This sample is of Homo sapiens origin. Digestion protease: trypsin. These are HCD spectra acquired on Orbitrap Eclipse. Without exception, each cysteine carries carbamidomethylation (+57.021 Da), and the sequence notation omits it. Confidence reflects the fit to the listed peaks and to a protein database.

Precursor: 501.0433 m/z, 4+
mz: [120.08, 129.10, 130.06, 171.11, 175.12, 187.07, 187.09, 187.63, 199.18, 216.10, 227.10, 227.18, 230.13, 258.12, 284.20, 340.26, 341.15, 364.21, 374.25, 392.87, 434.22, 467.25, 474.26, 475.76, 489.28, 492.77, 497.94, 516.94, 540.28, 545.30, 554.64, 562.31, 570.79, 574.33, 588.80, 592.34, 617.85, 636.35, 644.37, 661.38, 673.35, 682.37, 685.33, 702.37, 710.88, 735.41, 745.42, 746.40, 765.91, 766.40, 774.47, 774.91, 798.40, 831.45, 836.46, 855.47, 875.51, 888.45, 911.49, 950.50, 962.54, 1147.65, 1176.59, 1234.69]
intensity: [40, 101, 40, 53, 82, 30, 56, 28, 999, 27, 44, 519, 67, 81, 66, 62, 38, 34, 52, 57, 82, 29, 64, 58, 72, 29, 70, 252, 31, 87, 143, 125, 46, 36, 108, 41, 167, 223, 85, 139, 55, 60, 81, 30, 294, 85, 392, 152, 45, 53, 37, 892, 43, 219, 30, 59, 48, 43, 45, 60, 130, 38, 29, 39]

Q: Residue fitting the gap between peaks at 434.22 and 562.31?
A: Gap 128.09: lysine (K), residue mass 128.09.

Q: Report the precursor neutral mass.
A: Take the m/z, subtract 1.00728, multiply what remains by 4, and you get 2000.144 Da.

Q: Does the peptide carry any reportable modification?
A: None to report.

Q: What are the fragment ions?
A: int. LG 171.11, y1 175.12, int. GE 187.07, a2 199.18, b2 227.18, int. LLG 284.20, b3 340.26, y3 434.22, y13^3+ 474.26, y14^3+ 497.94, y15^3+ 516.94, y16^3+ 554.64, y4 562.31, y17^3+ 592.34, y11^2+ 617.85, y5 661.38, y12^2+ 682.37, y13-NH3^2+ 702.37, y13^2+ 710.88, y14^2+ 746.40, y15-H2O^2+ 765.91, y15-NH3^2+ 766.40, y6 774.47, y15^2+ 774.91, y16^2+ 831.45, y7 875.51, y8 962.54, y11 1234.69

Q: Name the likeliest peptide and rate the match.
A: LLLLGAGESGKSTIVKQMR
Probability correct: 99%

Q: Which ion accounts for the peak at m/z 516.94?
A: The identity of the m/z 516.94 peak is y15^3+: the last 15 residues (GAGESGKSTIVKQMR), charge 3+.